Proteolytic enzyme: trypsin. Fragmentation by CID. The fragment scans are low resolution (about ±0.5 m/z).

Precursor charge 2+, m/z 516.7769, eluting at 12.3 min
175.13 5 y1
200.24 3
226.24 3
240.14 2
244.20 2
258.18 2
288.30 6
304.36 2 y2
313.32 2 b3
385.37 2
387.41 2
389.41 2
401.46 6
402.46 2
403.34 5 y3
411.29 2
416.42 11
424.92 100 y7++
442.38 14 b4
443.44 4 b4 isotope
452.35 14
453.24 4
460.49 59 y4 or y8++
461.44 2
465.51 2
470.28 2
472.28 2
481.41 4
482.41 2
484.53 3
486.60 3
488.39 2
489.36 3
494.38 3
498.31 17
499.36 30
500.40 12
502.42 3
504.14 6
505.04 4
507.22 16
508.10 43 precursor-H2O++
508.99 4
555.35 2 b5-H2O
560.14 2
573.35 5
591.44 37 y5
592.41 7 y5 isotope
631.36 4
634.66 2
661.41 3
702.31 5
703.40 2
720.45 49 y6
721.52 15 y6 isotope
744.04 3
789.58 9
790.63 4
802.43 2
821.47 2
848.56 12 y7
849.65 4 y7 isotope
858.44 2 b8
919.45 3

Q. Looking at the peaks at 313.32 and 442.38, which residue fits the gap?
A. The distance between the peaks is 129.06, which fits the residue mass of glutamate (E), 129.04.

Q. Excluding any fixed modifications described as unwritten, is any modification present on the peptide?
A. No, none.

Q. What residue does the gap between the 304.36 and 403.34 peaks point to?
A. The peaks are 98.98 apart, matching valine (V) with residue mass 99.07.

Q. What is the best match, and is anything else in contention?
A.
1. IAKEMGVER: 99%

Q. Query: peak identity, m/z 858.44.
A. At m/z 858.44: b8, corresponding to the first 8 residues (IAKEMGVE), charge 1+.

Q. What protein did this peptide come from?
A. NADH dehydrogenase [ubiquinone] 1 alpha subcomplex subunit 9, mitochondrial (A0A8W8N6W0), residues 153 to 161 (shared; other genes: 3).